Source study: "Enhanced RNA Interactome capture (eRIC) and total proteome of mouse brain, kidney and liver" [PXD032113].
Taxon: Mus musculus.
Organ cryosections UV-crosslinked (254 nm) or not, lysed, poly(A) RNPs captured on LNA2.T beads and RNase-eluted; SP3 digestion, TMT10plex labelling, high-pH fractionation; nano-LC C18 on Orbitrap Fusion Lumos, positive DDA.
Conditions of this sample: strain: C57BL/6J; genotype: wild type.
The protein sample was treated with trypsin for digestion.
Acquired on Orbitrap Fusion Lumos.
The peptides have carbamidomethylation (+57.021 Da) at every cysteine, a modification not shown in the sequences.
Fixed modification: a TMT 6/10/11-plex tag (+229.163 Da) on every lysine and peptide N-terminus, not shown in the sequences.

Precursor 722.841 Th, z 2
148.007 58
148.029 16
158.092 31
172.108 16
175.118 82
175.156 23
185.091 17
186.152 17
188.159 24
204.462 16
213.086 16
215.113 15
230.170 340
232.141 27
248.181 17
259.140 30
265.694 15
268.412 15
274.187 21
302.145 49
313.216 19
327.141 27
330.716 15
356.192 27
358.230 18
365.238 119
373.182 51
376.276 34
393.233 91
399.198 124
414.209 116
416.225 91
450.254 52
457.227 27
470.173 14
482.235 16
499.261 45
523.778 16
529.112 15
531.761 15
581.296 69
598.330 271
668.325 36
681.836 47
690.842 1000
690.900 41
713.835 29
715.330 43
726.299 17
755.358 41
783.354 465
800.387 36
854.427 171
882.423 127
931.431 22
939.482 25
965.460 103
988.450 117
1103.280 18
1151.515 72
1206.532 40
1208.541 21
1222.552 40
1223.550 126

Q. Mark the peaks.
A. 175.118 -> y1, 232.141 -> y2, 416.225 -> y4, 393.233 -> b1, 450.254 -> b2, 581.296 -> b3, 668.325 -> b4, 783.354 -> b5, 882.423 -> b6, 158.092 -> y1-NH3, 215.113 -> y2-NH3, 302.145 -> y3-NH3, 399.198 -> y4-NH3, 499.261 -> y5-CH4SO, 598.330 -> y6-CH4SO, 800.387 -> y8-CH4SO, 931.431 -> y9-CH4SO, 988.450 -> y10-CH4SO, 965.460 -> b7-CH4SO, 365.238 -> a1, 755.358 -> a5, 854.427 -> a6, 690.842 -> precursor-CH4SO^2+, 713.835 -> precursor-H2O^2+, 230.170 -> tag ion

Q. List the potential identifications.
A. YGMSDVM[+15.9949]PSGR
Assignment confidence: 0.99

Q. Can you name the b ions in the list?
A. b1, b2, b3, b4, b5 and b6.

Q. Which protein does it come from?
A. Pumilio homolog 1 (Pum1, Q80U78), residues 820 to 830.